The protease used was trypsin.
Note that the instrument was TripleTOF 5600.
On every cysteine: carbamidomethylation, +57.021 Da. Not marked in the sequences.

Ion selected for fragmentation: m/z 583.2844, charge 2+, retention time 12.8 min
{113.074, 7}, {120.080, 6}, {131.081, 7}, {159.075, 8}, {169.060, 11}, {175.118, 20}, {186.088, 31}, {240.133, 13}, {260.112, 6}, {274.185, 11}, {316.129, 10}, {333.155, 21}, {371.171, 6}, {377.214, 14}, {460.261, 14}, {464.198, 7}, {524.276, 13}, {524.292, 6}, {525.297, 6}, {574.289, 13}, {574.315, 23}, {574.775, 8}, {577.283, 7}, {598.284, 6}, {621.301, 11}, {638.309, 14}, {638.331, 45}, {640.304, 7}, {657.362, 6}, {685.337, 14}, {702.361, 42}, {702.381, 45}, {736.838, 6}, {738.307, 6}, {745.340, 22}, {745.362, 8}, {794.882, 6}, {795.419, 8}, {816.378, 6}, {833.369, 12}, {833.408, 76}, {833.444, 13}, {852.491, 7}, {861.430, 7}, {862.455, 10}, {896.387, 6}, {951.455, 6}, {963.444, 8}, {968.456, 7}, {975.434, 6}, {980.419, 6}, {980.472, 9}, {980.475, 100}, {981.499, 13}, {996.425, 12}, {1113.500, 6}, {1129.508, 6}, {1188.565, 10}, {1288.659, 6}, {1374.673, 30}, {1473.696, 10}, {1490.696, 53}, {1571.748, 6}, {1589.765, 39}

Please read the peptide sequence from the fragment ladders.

Converting the precursor at m/z 583.2844 (2+) to neutral mass gives 1164.554 Da.

y-ion ladder, read starting at the C-terminus, from H2O plus a proton (19.018):
y1 175.118: +156.100 = R
y2 274.185: +99.067 = V
y3 460.261: +186.076 = W
y4 574.315: +114.054 = N
y5 702.361: +128.046 = Q
y6 833.408: +131.047 = M
y7 980.475: +147.067 = F
MH+ exceeds the last y ion by 185.09, corresponding to tentatively A + N, or G + Q, order unknown

b ions in order from the N-terminus, measured from a proton (1.007):
b2 186.088: +185.081 = tentatively A + N, or G + Q, order unknown
b3 333.155: +147.067 = F
b4 464.198: +131.043 = M

Reading, N- to C-terminus: {185.081}FMQNWVR (unresolved stretches are given as masses).

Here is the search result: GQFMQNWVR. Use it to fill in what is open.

Gap 185.081 -> GQ (185.080)
Its calculated mass is 1164.550 Da, and the precursor gives 1164.554.

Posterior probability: 99%
Labelled peaks: y(1) (175.118), y(2) (274.185), y(3) (460.261), y(4) (574.315), y(5) (702.361), y(6) (833.408), y(7) (980.475), b(2) (186.088), b(3) (333.155), b(4) (464.198), y(5)-NH3 (685.337), y(6)-NH3 (816.378), y(7)-NH3 (963.444), b(2)-NH3 (169.060), b(3)-NH3 (316.129), p-NH3++ (574.775), immonium F (120.080)